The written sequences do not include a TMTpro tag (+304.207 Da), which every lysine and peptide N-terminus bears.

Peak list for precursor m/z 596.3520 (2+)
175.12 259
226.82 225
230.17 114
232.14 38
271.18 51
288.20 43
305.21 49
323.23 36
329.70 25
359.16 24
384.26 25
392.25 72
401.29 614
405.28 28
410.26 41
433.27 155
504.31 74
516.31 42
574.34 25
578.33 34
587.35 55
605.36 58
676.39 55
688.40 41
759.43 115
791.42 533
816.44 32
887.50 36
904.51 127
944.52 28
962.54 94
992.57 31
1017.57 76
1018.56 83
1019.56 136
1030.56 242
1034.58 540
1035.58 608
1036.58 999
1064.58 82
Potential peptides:
* QATADILR (prob. 0.99)
PTMs: only the fixed ones
Monoisotopic mass: 1190.6944 Da
Explained peaks:
| m/z | ion |
|---|---|
| 401.29 | y3 |
| 791.42 | b5 |
| 175.12 | y1 |
| 433.27 | b1 |
| 904.51 | b6 |
| 759.43 | y7 |
| 504.31 | b2 |
| 605.36 | b3 |
| 587.35 | y5 |
| 676.39 | b4 |
| 271.18 | y2-NH3 |
| 305.21 | cleaved tag |
| 288.20 | y2 |
| 516.31 | y4 |
| 688.40 | y6 |
| 405.28 | a1 |
| 384.26 | y3-NH3 |
| 359.16 | int ATAD |

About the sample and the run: Proteins were subjected to digestion with trypsin. Run on Orbitrap Fusion Lumos.